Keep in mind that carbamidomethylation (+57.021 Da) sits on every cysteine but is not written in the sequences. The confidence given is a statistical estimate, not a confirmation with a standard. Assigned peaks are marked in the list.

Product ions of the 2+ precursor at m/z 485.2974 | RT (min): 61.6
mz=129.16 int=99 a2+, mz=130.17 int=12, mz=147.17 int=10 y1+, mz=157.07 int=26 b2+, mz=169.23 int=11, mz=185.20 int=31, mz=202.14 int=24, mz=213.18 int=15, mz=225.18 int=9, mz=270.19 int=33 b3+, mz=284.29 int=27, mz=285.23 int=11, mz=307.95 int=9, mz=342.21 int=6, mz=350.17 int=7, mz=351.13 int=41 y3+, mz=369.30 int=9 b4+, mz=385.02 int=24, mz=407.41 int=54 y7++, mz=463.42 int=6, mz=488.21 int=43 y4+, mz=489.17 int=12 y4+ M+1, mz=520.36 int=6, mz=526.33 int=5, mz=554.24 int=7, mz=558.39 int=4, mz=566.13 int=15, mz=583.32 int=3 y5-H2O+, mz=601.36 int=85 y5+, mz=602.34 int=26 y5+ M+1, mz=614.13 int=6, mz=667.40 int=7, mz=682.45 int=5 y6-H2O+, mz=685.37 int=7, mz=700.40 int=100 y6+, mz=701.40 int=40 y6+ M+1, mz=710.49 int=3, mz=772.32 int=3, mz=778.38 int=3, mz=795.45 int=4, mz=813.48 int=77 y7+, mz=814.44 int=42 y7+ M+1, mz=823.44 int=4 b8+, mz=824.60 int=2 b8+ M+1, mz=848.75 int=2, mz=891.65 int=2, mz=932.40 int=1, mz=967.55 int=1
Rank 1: GVIVLHGFK
Certainty: 0.99
Alternative assignments: none in contention
Chemical formula: C47H76N12O10; Matched intensity: 73%; Backbone bonds with an ion: 6 of 8; Neutral mass: 968.580 Da; Order taken from the database: G1-V2, G7-F8

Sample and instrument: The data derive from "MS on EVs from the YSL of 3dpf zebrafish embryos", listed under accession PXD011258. Biological source: Danio rerio. The sample: material: extracellular vesicles. Proteolysis: trypsin. Instrument = LTQ Orbitrap; fragmentation = HCD. MS2 resolution: low (0.5 m/z tolerance).